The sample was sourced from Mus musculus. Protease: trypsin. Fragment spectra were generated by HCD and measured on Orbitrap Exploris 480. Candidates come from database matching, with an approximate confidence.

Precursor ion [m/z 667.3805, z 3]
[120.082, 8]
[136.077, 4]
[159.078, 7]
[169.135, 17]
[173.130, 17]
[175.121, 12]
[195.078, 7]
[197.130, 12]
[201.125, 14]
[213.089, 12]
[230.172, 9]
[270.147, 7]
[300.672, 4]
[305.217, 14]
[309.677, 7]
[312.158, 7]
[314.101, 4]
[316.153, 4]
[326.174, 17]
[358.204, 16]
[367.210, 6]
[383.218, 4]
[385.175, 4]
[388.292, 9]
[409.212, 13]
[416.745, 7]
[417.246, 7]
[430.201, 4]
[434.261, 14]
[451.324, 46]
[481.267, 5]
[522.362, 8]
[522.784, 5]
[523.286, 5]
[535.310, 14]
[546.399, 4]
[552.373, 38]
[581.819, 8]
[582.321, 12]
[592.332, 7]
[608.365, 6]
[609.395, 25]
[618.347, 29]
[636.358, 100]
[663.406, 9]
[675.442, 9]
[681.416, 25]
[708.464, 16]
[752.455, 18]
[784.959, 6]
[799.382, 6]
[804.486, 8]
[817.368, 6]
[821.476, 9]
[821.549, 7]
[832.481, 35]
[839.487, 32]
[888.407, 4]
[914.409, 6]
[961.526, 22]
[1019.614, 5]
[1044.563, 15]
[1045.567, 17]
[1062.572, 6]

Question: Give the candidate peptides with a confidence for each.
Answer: {"[TMTpro]-ETTPVETVSAETK[TMTpro]": "very high, 99%"}

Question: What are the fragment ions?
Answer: y1 451.324 | y2 552.373 | y3 681.416 | y4 752.455 | y5 839.487 | b1 434.261 | b2 535.310 | b3 636.358 | b5 832.481 | b6 961.526 | b7 1062.572 | y3-H2O 663.406 | y5-H2O 821.476 | b3-H2O 618.347 | b7-H2O 1044.563 | a3 608.365 | a5 804.486 | int SA 159.078 | int PV-CO 169.135 | int TV-CO 173.130 | int PV 197.130 | int TV 201.125 | int PVE 326.174 | intact tag 305.217 | b7-H2O M+1 1045.567